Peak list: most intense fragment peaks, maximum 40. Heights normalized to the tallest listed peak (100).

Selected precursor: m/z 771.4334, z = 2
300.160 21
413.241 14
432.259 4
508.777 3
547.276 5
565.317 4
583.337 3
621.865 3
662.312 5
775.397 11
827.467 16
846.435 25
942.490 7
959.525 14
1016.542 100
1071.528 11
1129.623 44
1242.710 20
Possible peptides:
#1 EAVLIGIALDDEKR: firm
Elemental formula: C67H116N18O23
Theoretical neutral mass: 1540.8461 Da
Precursor mass error: +4.0 ppm
Cleavages seen: 8 of 13
Measured neutral mass: 1540.852 Da
Stretches of unproven order: E1-V3, E12-R14
Explained peaks:
  300.160 b3
  413.241 b4
  432.259 y3
  508.777 y9^2+
  565.317 y10^2+
  621.865 y11^2+
  662.312 y5
  775.397 y6
  846.435 y7
  942.490 y8-NH3
  959.525 y8
  1016.542 y9
  1129.623 y10
  1242.710 y11

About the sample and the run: The biological source of the sample is Arabidopsis thaliana. Sample conditions: strain: Col-0; time: 2.5 weeks growth; medium: soil, 16 hour photoperiod. The proteins underwent trypsin digestion. Spectra were acquired on Q Exactive.